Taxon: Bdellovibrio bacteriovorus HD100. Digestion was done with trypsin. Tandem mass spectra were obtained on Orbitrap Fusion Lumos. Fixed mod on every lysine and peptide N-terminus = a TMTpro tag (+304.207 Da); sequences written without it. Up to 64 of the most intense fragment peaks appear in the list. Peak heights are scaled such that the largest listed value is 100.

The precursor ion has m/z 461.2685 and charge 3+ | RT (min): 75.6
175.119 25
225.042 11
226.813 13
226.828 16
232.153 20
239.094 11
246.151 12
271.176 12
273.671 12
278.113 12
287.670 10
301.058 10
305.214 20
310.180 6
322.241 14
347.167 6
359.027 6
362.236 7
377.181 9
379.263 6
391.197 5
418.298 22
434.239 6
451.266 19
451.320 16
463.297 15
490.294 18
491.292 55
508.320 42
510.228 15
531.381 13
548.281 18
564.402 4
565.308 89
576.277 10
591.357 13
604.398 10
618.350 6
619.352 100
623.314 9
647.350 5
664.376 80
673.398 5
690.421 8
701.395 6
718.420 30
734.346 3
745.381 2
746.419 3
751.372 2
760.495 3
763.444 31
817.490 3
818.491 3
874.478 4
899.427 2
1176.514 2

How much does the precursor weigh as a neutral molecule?
Using (m/z − 1.00728) × 3, the mass is 1380.784 Da.

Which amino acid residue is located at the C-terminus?
Arginine, written R.

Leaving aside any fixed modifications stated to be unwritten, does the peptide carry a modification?
The answer is no.

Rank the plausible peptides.
WQVVNYIR - near certain, 99%

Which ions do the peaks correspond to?
- 175.119: y1+
- 451.266: y3+
- 565.308: y4+
- 664.376: y5+
- 763.444: y6+
- 491.292: b1+
- 619.352: b2+
- 718.420: b3+
- 817.490: b4+
- 271.176: y2-NH3+
- 434.239: y3-NH3+
- 548.281: y4-NH3+
- 647.350: y5-NH3+
- 746.419: y6-NH3+
- 874.478: y7-NH3+
- 701.395: b3-NH3+
- 463.297: a1+
- 591.357: a2+
- 690.421: a3+
- 278.113: int NY
- 377.181: int VNY
- 391.197: int NYI
- 305.214: tag ion

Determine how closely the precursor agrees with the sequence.
The m/z should be 461.2686 in theory, so the error is -0.1 ppm.